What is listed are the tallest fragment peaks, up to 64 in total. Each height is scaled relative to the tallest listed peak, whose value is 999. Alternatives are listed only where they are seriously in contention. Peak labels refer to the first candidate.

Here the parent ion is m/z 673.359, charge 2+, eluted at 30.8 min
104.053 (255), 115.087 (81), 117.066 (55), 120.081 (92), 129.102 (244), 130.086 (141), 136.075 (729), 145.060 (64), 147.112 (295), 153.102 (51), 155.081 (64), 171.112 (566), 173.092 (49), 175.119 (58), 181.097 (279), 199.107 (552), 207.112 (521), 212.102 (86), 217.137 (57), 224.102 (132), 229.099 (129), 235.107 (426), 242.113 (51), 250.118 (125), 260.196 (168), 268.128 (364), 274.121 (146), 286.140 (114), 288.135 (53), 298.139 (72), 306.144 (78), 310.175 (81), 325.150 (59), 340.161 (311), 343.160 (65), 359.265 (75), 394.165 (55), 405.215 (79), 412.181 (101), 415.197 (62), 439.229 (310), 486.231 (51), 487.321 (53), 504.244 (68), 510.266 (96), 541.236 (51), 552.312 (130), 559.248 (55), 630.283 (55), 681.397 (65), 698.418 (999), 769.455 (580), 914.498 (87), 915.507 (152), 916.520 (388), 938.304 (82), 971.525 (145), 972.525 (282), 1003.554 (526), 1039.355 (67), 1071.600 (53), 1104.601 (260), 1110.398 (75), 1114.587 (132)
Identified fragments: 117.066: a2, 120.081: imm F, 129.102: y1-H2O, 130.086: y1-NH3, 145.060: b2, 147.112: y1, 224.102: b3-H2O, 242.113: b3, 260.196: y2, 268.128: internal SPT-H2O, 286.140: internal SPT, 288.135: internal SFA-H2O, 306.144: internal SFA, 325.150: b4-H2O, 340.161: internal PNQ, 343.160: b4, 359.265: y3, 412.181: b5-H2O, 439.229: internal PNQV, 487.321: y4, 504.244: internal PTSFA, 552.312: internal PNQVI, 559.248: b6-H2O, 630.283: b7-H2O, 681.397: y6-NH3, 698.418: y6, 769.455: y7, 916.520: y8, 1003.554: y9, 1104.601: y10
Potential peptides:
1. GSPTSFAPNQVIK [0.99]
Modified residues: none
Elemental formula: C60H96N16O19
Cleavages seen: 10 of 12
Protein match: peptidylprolyl isomerase (PCOR1329_LOCUS57668, A0ABN9VK20)
Position in protein: 97-109
Observed mass: 1344.703 Da

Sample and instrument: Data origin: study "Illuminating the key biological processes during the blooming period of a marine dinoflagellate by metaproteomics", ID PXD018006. Biological source: Prorocentrum donghaiense. Sample details: material: cells (field phytoplankton); setting: coastal sea, dinoflagellate bloom area; extract: tryptic peptides, high-pH reversed-phase fraction. Proteolysis: trypsin. The mass spectrometer used was Q Exactive HF, with HCD as the fragmentation method.